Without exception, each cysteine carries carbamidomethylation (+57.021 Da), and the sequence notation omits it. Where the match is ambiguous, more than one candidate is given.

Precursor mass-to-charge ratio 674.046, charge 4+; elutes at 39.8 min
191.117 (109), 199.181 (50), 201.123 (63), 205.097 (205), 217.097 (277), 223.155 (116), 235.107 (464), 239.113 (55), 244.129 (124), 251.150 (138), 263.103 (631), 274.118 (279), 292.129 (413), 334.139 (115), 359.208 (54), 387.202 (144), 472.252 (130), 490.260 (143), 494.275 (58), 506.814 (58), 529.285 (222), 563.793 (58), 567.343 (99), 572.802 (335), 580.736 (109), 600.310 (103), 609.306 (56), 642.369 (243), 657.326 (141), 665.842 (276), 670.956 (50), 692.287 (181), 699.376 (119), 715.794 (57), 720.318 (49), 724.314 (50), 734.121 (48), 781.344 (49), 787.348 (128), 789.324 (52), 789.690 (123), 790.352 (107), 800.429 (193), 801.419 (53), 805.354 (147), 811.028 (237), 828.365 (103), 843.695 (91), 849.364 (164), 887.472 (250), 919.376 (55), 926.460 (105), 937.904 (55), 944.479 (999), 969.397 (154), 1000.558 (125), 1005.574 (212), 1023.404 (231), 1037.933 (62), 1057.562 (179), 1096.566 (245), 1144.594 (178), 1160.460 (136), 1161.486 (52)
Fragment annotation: {"y5": 490.260, "y7": 720.318, "y10": 1023.404, "y11": 1160.460, "y11^2+": 580.736, "y14^2+": 715.794, "y15^2+": 789.324, "y19^2+": 969.397, "y20^2+": 1037.933, "y20^3+": 692.287, "y23^3+": 787.348, "y24^3+": 811.028, "y25^3+": 849.364, "b2": 263.103, "b3": 334.139, "y5-H2O": 472.252, "a2": 235.107, "int. AAT": 244.129}
Best hit: FDAATLHTSTAM(+15.99)AAQHGMDDDGTGQK
Reliability: 90%
Mods: oxidation on M12
Chemical formula: C109H169N33O43S2
Calculated mass: 2692.1493 Da
Matched intensity: 31%
Bonds covered: 11 of 25
Source protein: Gelsolin (GSN, P06396)
Protein positions: 422-447
Organism: Homo sapiens
Precursor neutral mass: 2692.155 Da

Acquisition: The biological material was derived from Homo sapiens. Recorded for this sample: strain: HCA2-hTert; material: primary fibroblasts; genotype: ATG5 knockout; treatment: heavy SILAC labeling (13C6 Arg, 13C6 Lys); time: 4 days of labeling; medium: SILAC MEM with 15% dialyzed FBS; setting: confluent quiescent culture; fraction: 5. Fragmented using HCD.